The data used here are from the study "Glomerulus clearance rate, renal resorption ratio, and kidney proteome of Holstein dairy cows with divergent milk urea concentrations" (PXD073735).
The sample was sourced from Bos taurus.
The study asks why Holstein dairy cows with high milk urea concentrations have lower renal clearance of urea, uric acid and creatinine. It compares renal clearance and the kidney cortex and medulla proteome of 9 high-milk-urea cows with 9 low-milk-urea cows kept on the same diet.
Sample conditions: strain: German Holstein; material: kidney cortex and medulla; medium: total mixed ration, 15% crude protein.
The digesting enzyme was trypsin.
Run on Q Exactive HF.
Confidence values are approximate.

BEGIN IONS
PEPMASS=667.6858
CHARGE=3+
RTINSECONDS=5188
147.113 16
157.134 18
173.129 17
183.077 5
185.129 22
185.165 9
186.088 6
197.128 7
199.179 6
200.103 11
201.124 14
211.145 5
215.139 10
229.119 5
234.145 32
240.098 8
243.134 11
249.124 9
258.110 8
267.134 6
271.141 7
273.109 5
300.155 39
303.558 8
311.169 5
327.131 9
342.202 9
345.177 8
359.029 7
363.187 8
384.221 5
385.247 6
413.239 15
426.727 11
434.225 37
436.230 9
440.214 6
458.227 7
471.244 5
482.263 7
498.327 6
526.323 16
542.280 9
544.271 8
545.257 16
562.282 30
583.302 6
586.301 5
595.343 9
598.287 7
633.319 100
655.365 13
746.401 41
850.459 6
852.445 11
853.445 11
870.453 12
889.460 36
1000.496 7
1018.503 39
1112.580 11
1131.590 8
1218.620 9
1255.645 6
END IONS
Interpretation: LADLLEQSLEE(me)LAQAESK
Conf.: 0.90
Mods: methylation on E11
Mass error: +2.1 ppm
Backbone bonds with an ion: 16 of 17
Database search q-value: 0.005
Protein match: 2-aminomuconic semialdehyde dehydrogenase (ALDH8A1, Q0P5F9)
Measured neutral mass: 2000.036 Da
Residues whose order the peaks leave open: L1-A2
Identified fragments: {"147.113": "y1", "157.134": "a2", "173.129": "SL-CO internal", "185.129": "b2", "200.103": "AQ internal", "201.124": "SL internal", "215.139": "LE-CO internal", "229.119": "DL internal", "234.145": "y2", "240.098": "EQ-H2O internal", "243.134": "LE internal", "258.110": "EQ internal", "271.141": "AQA internal", "273.109": "EE(me) internal", "300.155": "b3", "342.202": "DLL internal", "345.177": "y3-H2O", "363.187": "y3", "384.221": "LAQA internal", "385.247": "a4", "413.239": "b4", "434.225": "y4", "436.230": "y8-H2O++", "458.227": "LEQS internal", "471.244": "DLLE internal", "498.327": "a5", "526.323": "b5", "544.271": "y5-H2O", "545.257": "y5-NH3", "562.282": "y5", "633.319": "y6", "655.365": "b6", "746.401": "y7", "852.445": "b8-H2O", "853.445": "b8-H2O 13C", "870.453": "b8", "889.460": "y8", "1000.496": "y9-H2O", "1018.503": "y9", "1112.580": "b10", "1131.590": "y10", "1218.620": "y11", "1255.645": "b11"}